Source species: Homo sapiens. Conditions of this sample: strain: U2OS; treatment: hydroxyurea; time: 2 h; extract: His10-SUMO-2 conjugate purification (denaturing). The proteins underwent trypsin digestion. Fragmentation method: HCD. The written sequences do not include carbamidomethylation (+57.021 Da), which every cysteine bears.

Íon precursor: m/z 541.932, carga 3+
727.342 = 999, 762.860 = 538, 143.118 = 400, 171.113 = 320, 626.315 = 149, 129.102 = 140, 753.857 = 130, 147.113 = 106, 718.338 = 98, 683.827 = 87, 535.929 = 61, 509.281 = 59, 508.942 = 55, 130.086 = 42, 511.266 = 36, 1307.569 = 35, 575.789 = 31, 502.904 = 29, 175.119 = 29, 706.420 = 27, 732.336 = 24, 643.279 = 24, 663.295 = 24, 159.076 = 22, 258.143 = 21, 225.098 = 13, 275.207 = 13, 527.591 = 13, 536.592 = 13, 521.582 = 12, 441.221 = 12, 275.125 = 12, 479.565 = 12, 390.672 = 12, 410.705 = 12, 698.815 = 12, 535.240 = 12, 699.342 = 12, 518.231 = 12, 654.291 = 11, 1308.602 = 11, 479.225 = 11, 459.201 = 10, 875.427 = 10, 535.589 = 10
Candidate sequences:
1. VASDTEEADRTSSKK [very high, 99%]
Mods: none; Molecular formula: C64H110N20O29; Theoretical neutral mass: 1622.7748 Da; Bonds covered: 9 of 14; From protein: Arginine-glutamic acid dipeptide repeats protein (RERE, Q9P2R6); Position in protein: 654-668; Measured neutral mass: 1622.774 Da; Order not shown by the fragments: E7-D9, R10-S13
Identified fragments:
* 147.113 = y1
* 275.207 = y2
* 706.420 = y6
* 511.266 = y9(2+)
* 575.789 = y10(2+)
* 626.315 = y11(2+)
* 683.827 = y12(2+)
* 727.342 = y13(2+)
* 762.860 = y14(2+)
* 171.113 = b2
* 258.143 = b3
* 129.102 = y1-18
* 130.086 = y1-17
* 718.338 = y13-18(2+)
* 753.857 = y14-18(2+)
* 143.118 = a2
* 535.929 = prec-18(3+)
* 159.076 = int(AS)